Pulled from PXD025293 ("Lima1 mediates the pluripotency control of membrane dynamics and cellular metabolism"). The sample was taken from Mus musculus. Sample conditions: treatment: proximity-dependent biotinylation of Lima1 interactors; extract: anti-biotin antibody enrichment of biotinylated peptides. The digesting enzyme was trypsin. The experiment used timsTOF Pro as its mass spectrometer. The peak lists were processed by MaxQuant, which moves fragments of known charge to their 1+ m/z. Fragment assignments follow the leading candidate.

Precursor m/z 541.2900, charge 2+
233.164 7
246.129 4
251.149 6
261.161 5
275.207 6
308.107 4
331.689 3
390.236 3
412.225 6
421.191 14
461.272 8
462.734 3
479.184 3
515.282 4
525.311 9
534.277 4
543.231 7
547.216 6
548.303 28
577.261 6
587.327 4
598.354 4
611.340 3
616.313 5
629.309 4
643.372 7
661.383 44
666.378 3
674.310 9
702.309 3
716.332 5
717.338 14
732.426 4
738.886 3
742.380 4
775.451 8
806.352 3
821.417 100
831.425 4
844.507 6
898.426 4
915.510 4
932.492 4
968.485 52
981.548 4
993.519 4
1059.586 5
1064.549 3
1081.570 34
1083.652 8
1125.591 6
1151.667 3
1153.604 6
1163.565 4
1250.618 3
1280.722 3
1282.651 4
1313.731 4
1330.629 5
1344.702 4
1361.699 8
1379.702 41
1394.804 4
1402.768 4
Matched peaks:
275.207,y2 +KK
390.236,y3 +D
461.272,y4 +A
548.303,y5 +S
661.383,y6 +L
821.417,y7 +C(+57.02)
968.485,y8 +F
261.161,b2 +IF
421.191,b3 +C(+57.02)
534.277,b4 +L
643.372,y6-H2O
233.164,a2
1081.570,prec
308.107,internal FC(+57.02)
First choice: IFC(+57.02)LSADKK - 99%
Mods: carbamidomethylation on C3
Error: +1.6 ppm
Bond coverage: 7 of 8
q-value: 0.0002
Cleavage: one end was not made by the enzyme